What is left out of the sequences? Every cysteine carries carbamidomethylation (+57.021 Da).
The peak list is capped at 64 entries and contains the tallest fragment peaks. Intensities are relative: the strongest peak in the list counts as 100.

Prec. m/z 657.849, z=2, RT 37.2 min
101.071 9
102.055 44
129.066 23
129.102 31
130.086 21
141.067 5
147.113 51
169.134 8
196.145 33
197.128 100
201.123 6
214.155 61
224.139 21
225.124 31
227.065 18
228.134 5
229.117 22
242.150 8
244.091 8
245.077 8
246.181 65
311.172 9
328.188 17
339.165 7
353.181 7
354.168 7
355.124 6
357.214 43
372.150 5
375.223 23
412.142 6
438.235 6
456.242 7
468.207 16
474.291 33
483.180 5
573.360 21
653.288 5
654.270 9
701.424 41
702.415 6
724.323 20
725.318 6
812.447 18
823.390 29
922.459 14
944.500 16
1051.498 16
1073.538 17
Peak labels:
y1: 147.113
y2: 246.181
y3: 375.223
y4: 474.291
y5: 573.360
y7: 701.424
y9: 944.500
y10: 1073.538
b2: 242.150
y1-H2O: 129.102
y1-NH3: 130.086
y3-H2O: 357.214
y8-NH3: 812.447
b2-H2O: 224.139
b2-NH3: 225.124
b3-H2O: 353.181
b3-NH3: 354.168
b4-H2O: 468.207
b6-H2O: 653.288
b6-NH3: 654.270
b7-H2O: 724.323
b8-H2O: 823.390
b9-H2O: 922.459
b10-H2O: 1051.498
a1: 101.071
a2: 214.155
GA internal: 129.066
VE-CO internal: 201.123
ED-H2O internal: 227.065
GAV internal: 228.134
VE internal: 229.117
DQ internal: 244.091
ED internal: 245.077
VVE internal: 328.188
DQGA internal: 372.150
imm(E): 102.055
Candidates, best first:
#1 QLEDQGAVVEVK - 99%
Theoretical neutral mass: 1313.6827 Da; Intensity explained: 80%; Cleavages seen: 8 of 11; Neutral mass: 1313.683 Da; Residues the ladder does not order: Q1-L2, D4-Q5, G6-A7

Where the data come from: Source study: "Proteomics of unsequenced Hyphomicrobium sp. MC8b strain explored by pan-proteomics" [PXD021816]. The material is from Hyphomicrobium sp. MC8b. Sample conditions: strain: MC8b; material: cells; medium: mineral minimal medium; time: exponential phase; genome: PRJEB40967. Peptides were generated by digestion with trypsin. Instrument | Q Exactive HF.